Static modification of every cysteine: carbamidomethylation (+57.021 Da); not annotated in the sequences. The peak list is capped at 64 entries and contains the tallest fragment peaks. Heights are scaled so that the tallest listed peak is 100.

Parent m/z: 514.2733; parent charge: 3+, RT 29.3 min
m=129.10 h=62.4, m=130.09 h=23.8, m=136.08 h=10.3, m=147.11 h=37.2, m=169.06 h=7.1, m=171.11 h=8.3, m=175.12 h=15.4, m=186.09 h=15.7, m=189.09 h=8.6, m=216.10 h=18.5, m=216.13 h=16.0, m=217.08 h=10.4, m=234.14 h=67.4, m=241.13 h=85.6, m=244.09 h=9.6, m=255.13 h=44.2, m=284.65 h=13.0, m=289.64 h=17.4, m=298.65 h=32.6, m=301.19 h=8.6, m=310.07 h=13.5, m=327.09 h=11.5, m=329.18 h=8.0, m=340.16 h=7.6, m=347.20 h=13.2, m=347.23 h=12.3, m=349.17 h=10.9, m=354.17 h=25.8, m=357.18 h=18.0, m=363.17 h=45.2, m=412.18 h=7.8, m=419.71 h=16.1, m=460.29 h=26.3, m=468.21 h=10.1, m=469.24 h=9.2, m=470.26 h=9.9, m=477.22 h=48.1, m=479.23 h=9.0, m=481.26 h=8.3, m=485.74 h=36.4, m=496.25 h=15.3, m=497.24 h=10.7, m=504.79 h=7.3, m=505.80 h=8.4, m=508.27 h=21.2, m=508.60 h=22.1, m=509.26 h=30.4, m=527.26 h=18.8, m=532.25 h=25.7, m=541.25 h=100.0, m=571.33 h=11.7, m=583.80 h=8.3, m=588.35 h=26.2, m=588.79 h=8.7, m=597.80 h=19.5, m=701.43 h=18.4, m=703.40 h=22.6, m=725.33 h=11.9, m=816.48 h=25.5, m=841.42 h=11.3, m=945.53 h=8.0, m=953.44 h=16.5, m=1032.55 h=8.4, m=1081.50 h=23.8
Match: GRTGHSELDQIISK 0.99
Mods: none
Theoretical neutral mass: 1539.8005 Da
Precursor error: -1.6 ppm
Matched intensity: 65%
Cleavages seen: 9 of 13
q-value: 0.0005
Protein match: B30.2/SPRY domain-containing protein (si:ch211-14a17.10, A0A8P4GA14)
Location: 35-48
Taxon: Dicentrarchus labrax
Cleavage: one end was not made by the enzyme
Order taken from the database: G1-H5
Ion assignments:
147.11: y1
234.14: y2
347.23: y3
703.40: y6
816.48: y7
945.53: y8
1032.55: y9
509.26: b5
255.13: b5 2+
298.65: b6 2+
725.33: b7
363.17: b7 2+
419.71: b8 2+
953.44: b9
477.22: b9 2+
1081.50: b10
541.25: b10 2+
597.80: b11 2+
129.10: y1-H2O
130.09: y1-NH3
216.13: y2-H2O
289.64: b6-H2O 2+
354.17: b7-H2O 2+
532.25: b10-H2O 2+
588.79: b11-H2O 2+
481.26: a5
508.27: precursor-H2O 3+
508.60: precursor-NH3 3+
189.09: int(SE-CO)
216.10: int(DQ-CO)
217.08: int(SE)
244.09: int(DQ)
357.18: int(LDQ)
470.26: int(LDQI)

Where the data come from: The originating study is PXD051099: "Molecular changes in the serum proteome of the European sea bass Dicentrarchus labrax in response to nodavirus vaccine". Sample organism: Dicentrarchus labrax. Serum proteins run briefly into SDS-PAGE, excised as a single band, trypsin digested; peptides separated by reverse-phase nanoLC (Vanquish Neo) and analysed label-free on an Orbitrap Exploris 480. The sample: material: blood serum. Enzyme used for proteolysis: trypsin. Instrument of acquisition: Orbitrap Exploris 480.